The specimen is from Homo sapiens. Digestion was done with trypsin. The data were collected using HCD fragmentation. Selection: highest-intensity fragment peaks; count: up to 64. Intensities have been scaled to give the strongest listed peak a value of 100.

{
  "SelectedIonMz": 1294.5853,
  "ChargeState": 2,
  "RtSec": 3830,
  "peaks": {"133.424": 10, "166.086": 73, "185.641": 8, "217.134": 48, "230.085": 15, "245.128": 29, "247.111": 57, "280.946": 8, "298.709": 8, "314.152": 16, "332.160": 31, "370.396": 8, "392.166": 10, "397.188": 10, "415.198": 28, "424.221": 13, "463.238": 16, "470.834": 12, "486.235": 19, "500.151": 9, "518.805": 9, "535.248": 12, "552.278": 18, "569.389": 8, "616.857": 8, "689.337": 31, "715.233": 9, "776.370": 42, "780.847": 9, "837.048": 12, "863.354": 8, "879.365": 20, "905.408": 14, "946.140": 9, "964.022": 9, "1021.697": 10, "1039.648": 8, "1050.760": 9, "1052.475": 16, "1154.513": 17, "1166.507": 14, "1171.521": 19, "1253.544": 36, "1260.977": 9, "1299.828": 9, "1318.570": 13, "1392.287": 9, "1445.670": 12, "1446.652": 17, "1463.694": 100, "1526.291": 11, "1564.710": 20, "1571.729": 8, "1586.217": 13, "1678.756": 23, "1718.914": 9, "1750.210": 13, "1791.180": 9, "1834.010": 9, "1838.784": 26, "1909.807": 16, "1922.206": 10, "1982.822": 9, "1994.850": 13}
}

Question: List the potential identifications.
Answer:
#1 VM(ox)PFSTAC(cam)NTPLSNFESHQNYK, 99%

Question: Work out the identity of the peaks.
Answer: internal PF-CO = 217.134, internal PF = 245.128, b2 = 247.111, internal PFS-H2O = 314.152, internal PFS = 332.160, internal M(ox)PF = 392.166, y3 = 424.221, y4-NH3 = 535.248, y4 = 552.278, y5 = 689.337, y6 = 776.370, y7 = 905.408, y8 = 1052.475, y9 = 1166.507, y20++ = 1171.521, y10 = 1253.544, b12-NH3 = 1318.570, y12-H2O = 1445.670, y12-NH3 = 1446.652, y12 = 1463.694, y13 = 1564.710, y14 = 1678.756, y15 = 1838.784

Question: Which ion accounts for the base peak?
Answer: The peak at m/z 1463.694 is the ion y12, which here means the last 12 residues (PLSNFESHQNYK), charge 1+.

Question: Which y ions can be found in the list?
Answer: y3, y4, y5, y6, y7, y8, y9, y10, y12, y13, y14, y15 and y20.

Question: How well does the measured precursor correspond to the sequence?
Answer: Calculation gives m/z 1294.5809, hence an error of +3.4 ppm.